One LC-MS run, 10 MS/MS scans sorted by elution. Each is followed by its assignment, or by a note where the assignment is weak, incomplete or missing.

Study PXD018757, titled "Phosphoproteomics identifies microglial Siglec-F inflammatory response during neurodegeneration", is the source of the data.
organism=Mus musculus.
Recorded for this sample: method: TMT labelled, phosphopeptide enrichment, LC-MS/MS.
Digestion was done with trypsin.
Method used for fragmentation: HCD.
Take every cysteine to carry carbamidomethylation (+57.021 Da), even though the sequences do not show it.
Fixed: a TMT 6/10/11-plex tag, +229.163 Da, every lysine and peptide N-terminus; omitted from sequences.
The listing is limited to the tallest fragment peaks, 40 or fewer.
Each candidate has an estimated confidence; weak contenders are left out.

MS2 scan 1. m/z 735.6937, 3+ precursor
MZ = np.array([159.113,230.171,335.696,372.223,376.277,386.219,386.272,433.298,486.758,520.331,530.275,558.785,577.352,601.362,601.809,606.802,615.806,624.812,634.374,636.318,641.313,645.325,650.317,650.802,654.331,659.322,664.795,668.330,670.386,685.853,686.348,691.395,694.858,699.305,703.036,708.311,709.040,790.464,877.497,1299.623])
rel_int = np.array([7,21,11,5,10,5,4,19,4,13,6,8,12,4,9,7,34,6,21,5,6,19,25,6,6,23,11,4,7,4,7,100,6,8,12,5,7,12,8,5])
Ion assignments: 376.277 (y1) | 433.298 (y2) | 520.331 (y3) | 577.352 (y4) | 634.374 (y5) | 691.395 (y6) | 790.464 (y7) | 877.497 (y8) | 386.272 (b1) | 601.362 (b3) | 664.795 (b11^2+) | 708.311 (b12^2+) | 670.386 (b4-H3PO4) | 335.696 (b4-H3PO4^2+) | 386.219 (b5-H3PO4^2+) | 486.758 (b8-H3PO4^2+) | 530.275 (b9-H3PO4^2+) | 558.785 (b10-H3PO4^2+) | 615.806 (b11-H3PO4^2+) | 659.322 (b12-H3PO4^2+) | 699.305 (b12-H2O^2+) | 703.036 (p-H3PO4^3+) | 230.171 (tag ion)
Match: RTNS[Phospho]TGGSSGNSVGGGSGK (good, 90%)
Elemental formula: C78[13C]8H148N27[15N]2O36P; Order not fixed by the main ion series: T2-N3, S4-N11

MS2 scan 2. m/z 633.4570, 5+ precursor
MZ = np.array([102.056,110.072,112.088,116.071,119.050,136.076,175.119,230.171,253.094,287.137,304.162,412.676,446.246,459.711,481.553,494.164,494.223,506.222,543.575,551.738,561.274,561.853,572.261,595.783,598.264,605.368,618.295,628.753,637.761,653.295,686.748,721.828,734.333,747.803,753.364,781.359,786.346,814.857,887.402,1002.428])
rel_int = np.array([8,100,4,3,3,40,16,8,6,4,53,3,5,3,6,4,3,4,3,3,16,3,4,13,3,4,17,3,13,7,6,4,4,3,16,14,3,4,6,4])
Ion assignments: 175.119 (y1) | 304.162 (y2) | 506.222 (y4) | 734.333 (y6) | 595.783 (y9^2+) | 653.295 (y10^2+) | 721.828 (y11^2+) | 481.553 (y11^3+) | 786.346 (y12^2+) | 814.857 (y13^2+) | 543.575 (y13^3+) | 446.246 (b2) | 561.274 (b3) | 618.295 (b4) | 781.359 (b5) | 459.711 (b6^2+) | 686.748 (b10^2+) | 287.137 (y2-NH3) | 494.223 (b7-H3PO4^2+) | 551.738 (b8-H3PO4^2+) | 637.761 (b10-H3PO4^2+) | 747.803 (b12-H3PO4^2+) | 753.364 (a5) | 253.094 (internal-HD) | 572.261 (internal-HDYR) | 102.056 (immonium E) | 110.072 (immonium H) | 112.088 (immonium R-NH3) | 136.076 (immonium Y) | 230.171 (tag ion)
Match: SEDGYHS[Phospho]DGDYGEHDYRHDISDER (firm, 99%)
Elemental formula: C125[13C]4H181N37[15N]O54P; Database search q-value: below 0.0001; Order not fixed by the main ion series: S1-E2, S7-D10, Y16-H18, D19-I20, S21-D22

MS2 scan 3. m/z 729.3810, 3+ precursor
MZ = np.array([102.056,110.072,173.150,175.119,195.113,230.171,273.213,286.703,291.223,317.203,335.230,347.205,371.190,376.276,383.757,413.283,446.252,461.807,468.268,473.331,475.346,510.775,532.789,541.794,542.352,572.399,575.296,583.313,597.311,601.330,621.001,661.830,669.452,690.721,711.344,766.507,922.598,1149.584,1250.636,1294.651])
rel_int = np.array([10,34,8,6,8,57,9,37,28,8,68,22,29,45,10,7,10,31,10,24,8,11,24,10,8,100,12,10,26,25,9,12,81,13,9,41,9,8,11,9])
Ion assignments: 376.276 (y1) | 475.346 (y2) | 572.399 (y3) | 286.703 (y3^2+) | 669.452 (y4) | 335.230 (y4^2+) | 766.507 (y5) | 383.757 (y5^2+) | 347.205 (b4-H3PO4^2+) | 468.268 (b6-H3PO4^2+) | 532.789 (b7-H3PO4^2+) | 597.311 (b8-H3PO4^2+) | 661.830 (b9-H3PO4^2+) | 195.113 (internal-PP) | 102.056 (immonium E) | 110.072 (immonium H) | 230.171 (tag ion)
Match: RHTS[Phospho]LEEEEPPPVK (fair, 70%); else RHT[Phospho]SLEEEEPPPVK (speculative, 30%)

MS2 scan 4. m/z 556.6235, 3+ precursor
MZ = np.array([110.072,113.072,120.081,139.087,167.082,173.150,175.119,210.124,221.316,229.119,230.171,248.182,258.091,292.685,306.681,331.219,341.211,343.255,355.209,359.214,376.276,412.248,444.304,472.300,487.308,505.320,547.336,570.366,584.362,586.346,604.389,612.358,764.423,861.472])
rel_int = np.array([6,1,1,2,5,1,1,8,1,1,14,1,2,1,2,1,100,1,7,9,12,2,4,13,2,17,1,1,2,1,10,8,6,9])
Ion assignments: 376.276 (y1) | 505.320 (y2) | 604.389 (y3) | 764.423 (y4) | 861.472 (y5) | 359.214 (b1) | 472.300 (b2) | 487.308 (y2-H2O) | 612.358 (b4-H3PO4) | 331.219 (a1) | 444.304 (a2) | 230.171 (tag ion)
Match: EIAS[Phospho]PPCVEK (firm, 99%)
Elemental formula: C64[13C]8H121N14[15N]2O24PS; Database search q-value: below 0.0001; Order not fixed by the main ion series: A3-P5

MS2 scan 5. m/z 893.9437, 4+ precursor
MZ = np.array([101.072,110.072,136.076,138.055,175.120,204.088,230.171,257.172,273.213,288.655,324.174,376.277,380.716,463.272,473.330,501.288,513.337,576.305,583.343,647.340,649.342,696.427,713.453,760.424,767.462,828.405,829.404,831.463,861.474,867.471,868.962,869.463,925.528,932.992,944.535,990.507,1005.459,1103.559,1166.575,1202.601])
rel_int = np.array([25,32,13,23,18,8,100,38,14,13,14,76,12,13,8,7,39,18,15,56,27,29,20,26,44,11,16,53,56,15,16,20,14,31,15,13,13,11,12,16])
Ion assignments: 376.277 (y1) | 513.337 (y2) | 257.172 (y2^2+) | 713.453 (y4) | 925.528 (y6) | 463.272 (y6^2+) | 868.962 (y14^2+) | 932.992 (y16^2+) | 990.507 (y17^2+) | 1103.559 (y19^2+) | 576.305 (b3) | 647.340 (b4) | 760.424 (b5) | 831.463 (b6) | 696.427 (y4-NH3) | 1166.575 (y21-H3PO4^2+) | 583.343 (b4-CH4SO) | 767.462 (b6-CH4SO) | 101.072 (immonium Q) | 110.072 (immonium H) | 230.171 (tag ion) | 869.463 (y14^2+ iso1)
Match: M[Oxidation]AQALALQAGS[Phospho]PEDGAPPRGSESTPDSLHK (good, 90%)
Elemental formula: C142[13C]8H245N40[15N]2O54PS; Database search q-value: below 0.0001; Order not fixed by the main ion series: M1-Q3, L7-S11, P12-E13, G15-A16, P17-T24, P25-D26, S27-L28

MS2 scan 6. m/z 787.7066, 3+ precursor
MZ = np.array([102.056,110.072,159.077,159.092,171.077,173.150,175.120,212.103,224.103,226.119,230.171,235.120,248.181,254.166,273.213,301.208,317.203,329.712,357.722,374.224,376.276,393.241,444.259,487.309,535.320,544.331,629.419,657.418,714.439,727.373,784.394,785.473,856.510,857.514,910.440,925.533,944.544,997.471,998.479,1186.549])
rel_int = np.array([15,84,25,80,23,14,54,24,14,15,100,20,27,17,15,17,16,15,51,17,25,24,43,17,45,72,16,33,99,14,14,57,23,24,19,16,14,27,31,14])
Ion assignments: 175.120 (y1) | 317.203 (b1) | 374.224 (b2) | 487.309 (b3) | 544.331 (b4) | 657.418 (b5) | 714.439 (b6) | 785.473 (b7) | 856.510 (b8) | 925.533 (b9-H2O) | 629.419 (a5) | 226.119 (internal-GPA) | 230.171 (tag ion) | 857.514 (b8 iso1)
Match: SGLGLGAASASTSGSGPADS[Phospho]VM[Oxidation]R (speculative, 35%); else SGLGLGAAS[Phospho]ASTSGSGPADSVM[Oxidation]R (speculative, 15%); else SGLGLGAASASTSGS[Phospho]GPADSVM[Oxidation]R (speculative, 15%); else SGLGLGAASASTS[Phospho]GSGPADSVM[Oxidation]R (speculative, 10%)

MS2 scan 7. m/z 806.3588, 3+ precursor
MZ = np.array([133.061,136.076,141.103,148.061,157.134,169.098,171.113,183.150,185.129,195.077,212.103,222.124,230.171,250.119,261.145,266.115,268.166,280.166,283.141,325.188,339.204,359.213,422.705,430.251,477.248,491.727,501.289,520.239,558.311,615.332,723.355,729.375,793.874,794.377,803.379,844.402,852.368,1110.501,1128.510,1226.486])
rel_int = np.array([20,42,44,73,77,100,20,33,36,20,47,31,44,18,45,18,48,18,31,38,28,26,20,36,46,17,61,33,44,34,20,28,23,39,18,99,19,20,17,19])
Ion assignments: 148.061 (y1) | 261.145 (y2) | 359.213 (b1) | 430.251 (b2) | 501.289 (b3) | 558.311 (b4) | 615.332 (b5) | 729.375 (b6) | 844.402 (b7) | 1226.486 (b11) | 1128.510 (b11-H3PO4) | 268.166 (internal-PAV) | 283.141 (internal-NPA) | 325.188 (internal-PIN) | 339.204 (internal-PAVA) | 230.171 (tag ion)
Match: EAAGGNDSS[Phospho]GATS[Phospho]PINPAVALE (tentative, 50%); else EAAGGNDS[Phospho]SGATS[Phospho]PINPAVALE (speculative, 30%)

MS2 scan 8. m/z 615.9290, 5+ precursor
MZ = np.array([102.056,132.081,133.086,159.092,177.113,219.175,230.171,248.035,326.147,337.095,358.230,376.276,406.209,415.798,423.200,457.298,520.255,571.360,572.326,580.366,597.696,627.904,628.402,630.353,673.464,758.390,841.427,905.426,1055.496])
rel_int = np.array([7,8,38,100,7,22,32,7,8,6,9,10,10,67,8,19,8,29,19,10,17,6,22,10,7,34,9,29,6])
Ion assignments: 376.276 (y1) | 415.798 (y3^2+) | 358.230 (b1) | 457.298 (b2) | 572.326 (b3) | 758.390 (b5) | 905.426 (b6) | 571.360 (y6-H3PO4^2+) | 627.904 (y7-H3PO4^2+) | 841.427 (b6-CH4SO) | 326.147 (internal-PNN) | 406.209 (internal-PPPN) | 423.200 (internal-PPNN) | 520.255 (internal-PPPNN) | 102.056 (immonium E) | 159.092 (immonium W) | 230.171 (tag ion)
Match: QVDEGM[Oxidation]WPPPNNLLNQS[Phospho]PKK (good, 90%)
Elemental formula: C125[13C]12H219N31[15N]3O41PS; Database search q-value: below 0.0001; Order not fixed by the main ion series: E4-G5, W7-S17, P18-K19

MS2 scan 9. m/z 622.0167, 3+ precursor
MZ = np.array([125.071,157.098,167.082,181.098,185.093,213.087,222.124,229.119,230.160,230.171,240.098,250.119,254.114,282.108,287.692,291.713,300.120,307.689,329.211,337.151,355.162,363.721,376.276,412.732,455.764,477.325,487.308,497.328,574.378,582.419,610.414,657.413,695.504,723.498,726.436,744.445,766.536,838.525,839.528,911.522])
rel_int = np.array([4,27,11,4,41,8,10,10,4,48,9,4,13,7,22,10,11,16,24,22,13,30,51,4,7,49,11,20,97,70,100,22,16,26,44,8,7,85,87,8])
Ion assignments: 376.276 (y1) | 477.325 (y2) | 574.378 (y3) | 287.692 (y3^2+) | 610.414 (b4) | 230.160 (y2-H2O^2+) | 582.419 (a4) | 230.171 (tag ion)
Match: GLIPS[Phospho]DVIWPTK (fair, 75%); else GLPIS[Phospho]DVIWPTK (speculative, 10%)

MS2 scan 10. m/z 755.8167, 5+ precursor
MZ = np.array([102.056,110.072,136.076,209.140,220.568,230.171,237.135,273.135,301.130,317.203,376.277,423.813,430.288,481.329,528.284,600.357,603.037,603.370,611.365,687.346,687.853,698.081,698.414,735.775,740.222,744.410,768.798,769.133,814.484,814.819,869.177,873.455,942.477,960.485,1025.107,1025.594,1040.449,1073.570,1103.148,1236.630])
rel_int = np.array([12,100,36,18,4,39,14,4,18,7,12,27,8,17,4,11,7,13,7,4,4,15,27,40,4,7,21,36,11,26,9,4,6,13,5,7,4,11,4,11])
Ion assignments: 376.277 (y1) | 423.813 (y3^2+) | 481.329 (y4^2+) | 603.037 (y10^3+) | 698.081 (y13^3+) | 735.775 (y14^3+) | 768.798 (y15^3+) | 814.484 (y16^3+) | 317.203 (b1) | 430.288 (b2) | 600.357 (b4-H3PO4) | 744.410 (b6-H3PO4) | 873.455 (b7-H3PO4) | 960.485 (b8-H3PO4) | 1040.449 (b8-H2O) | 1073.570 (b9-H3PO4) | 1236.630 (b10-H3PO4) | 687.346 (b11-H3PO4^2+) | 209.140 (internal-HV-CO) | 237.135 (internal-HV) | 273.135 (internal-YH-CO) | 301.130 (internal-YH) | 102.056 (immonium E) | 110.072 (immonium H) | 136.076 (immonium Y) | 230.171 (tag ion) | 603.370 (y10^3+ iso1) | 687.853 (b11-H3PO4^2+ iso1) | 698.414 (y13^3+ iso1) | 769.133 (y15^3+ iso1) | 814.819 (y16^3+ iso1)
Match: SLS[Phospho]TSGESLYHVLGLDKNATSDDIKK (tentative, 55%); else SLST[Phospho]SGESLYHVLGLDKNATSDDIKK (speculative, 25%); else SLSTS[Phospho]GESLYHVLGLDKNATSDDIKK (speculative, 15%)